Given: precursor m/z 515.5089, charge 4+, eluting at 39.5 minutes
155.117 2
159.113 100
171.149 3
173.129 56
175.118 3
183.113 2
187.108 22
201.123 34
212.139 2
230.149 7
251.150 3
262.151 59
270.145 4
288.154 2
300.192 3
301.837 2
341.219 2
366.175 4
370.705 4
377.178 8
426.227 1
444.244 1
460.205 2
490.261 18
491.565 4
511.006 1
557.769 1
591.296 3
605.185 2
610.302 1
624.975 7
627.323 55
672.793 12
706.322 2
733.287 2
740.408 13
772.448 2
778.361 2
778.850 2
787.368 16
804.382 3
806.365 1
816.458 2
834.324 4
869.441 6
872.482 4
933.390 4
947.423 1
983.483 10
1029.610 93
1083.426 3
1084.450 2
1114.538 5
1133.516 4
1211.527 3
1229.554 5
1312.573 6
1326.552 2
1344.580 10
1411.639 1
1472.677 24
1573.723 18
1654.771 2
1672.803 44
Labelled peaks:
159.113 a2
262.151 y2
173.129 internal VT-CO
627.323 y5
1672.803 y14
201.123 internal VT
1472.677 y12
187.108 b2
490.261 y4
1573.723 y13
787.368 y13 2+
740.408 y6
672.793 y11 2+
983.483 y8
1344.580 y11
377.178 y3
624.975 y16 3+
230.149 internal TK
869.441 y7
1114.538 y9
1229.554 y10
370.705 y6 2+
491.565 y12 3+
366.175 internal HLD
270.145 b3-H2O
591.296 y15 3+
300.192 internal VTV
251.150 internal IH
175.118 y1
288.154 b3
460.205 internal TKDD
1654.771 y14-H2O
778.361 y13-H2O 2+
183.113 internal VT-H2O
212.139 internal TK-H2O
778.850 y13-NH3 2+
557.769 y9 2+
426.227 y7-H2O 2+
444.244 internal VTKD
610.302 y5-NH3
511.006 precursor-H2O 4+
Best match: SVTVVTKDDMNEIHLDSR (near certain, 99%)
Modified residues: none; Chemical formula: C85H143N25O32S; Error: +0.6 ppm; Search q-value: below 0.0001; Protein match: F1-ATP synthase assembly protein (SMACR_01354, A0A8S8ZXD7); Protein's organism: Sordaria macrospora; Precursor neutral mass: 2058.006 Da

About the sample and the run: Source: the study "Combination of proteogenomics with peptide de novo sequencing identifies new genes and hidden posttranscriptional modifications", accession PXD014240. Species of origin: Sordaria macrospora. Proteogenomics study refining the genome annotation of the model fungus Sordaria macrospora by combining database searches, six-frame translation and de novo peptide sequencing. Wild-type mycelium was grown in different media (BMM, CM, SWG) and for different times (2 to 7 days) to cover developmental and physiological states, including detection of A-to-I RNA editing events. Recorded for this sample: strain: R19027 (wild type); genotype: wild type; genome: PRJNA391581; material: mycelium; time: 7 days; medium: BMM liquid medium; method: trypsin digestion, pH 8. The peptides result from digestion with trypsin.